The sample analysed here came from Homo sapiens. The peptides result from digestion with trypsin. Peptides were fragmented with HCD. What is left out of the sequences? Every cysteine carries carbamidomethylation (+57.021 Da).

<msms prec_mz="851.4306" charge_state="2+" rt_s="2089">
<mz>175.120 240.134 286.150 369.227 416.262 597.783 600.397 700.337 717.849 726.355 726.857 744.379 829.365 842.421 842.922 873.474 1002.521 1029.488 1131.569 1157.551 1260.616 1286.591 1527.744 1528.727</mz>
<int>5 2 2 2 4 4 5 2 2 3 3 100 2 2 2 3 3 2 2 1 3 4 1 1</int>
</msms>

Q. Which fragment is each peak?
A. y1 (175.120) | y3 (416.262) | y7 (873.474) | y8 (1002.521) | y9 (1131.569) | y10 (1260.616) | y12^2 (744.379) | b6 (700.337) | b7 (829.365) | b9 (1029.488) | b10 (1157.551) | b11 (1286.591) | b13 (1527.744) | y2-NH3 (286.150) | precursor-H2O^2 (842.421) | precursor-NH3^2 (842.922)

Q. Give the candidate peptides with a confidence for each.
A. VDAREEESIQEIQR (confidence 0.99)